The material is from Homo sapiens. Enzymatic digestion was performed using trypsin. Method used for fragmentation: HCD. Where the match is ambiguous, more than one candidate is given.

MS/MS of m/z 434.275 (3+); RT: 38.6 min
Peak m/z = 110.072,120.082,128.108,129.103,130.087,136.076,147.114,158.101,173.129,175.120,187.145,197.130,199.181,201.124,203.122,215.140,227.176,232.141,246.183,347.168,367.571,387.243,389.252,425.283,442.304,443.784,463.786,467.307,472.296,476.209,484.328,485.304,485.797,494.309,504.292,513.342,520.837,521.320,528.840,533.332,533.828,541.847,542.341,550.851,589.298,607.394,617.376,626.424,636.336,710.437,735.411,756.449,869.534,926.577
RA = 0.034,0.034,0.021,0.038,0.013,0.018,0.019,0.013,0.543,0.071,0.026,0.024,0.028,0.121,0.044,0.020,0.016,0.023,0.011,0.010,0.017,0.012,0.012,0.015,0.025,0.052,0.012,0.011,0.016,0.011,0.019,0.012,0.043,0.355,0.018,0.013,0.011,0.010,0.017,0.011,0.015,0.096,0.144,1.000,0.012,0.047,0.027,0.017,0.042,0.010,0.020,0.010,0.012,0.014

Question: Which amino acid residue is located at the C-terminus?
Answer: It is arginine (R).

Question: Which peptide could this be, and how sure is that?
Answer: SLLTLRLSKNR
ID confidence: 99%

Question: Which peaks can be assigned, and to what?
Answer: 173.129 [a2], 175.120 [y1], 187.145 [int LT-CO], 197.130 [int LT-H2O], 199.181 [int LL-CO], 201.124 [b2], 215.140 [int LT], 227.176 [int LL], 367.571 [y9(3+)], 387.243 [y6(2+)], 443.784 [y7(2+)], 484.328 [int LTLR], 485.304 [y8-H2O(2+)], 485.797 [y8-NH3(2+)], 494.309 [y8(2+)], 504.292 [y4], 541.847 [y9-H2O(2+)], 542.341 [y9-NH3(2+)], 550.851 [y9(2+)], 607.394 [y10(2+)], 617.376 [y5], 756.449 [y6-NH3], 869.534 [y7-NH3]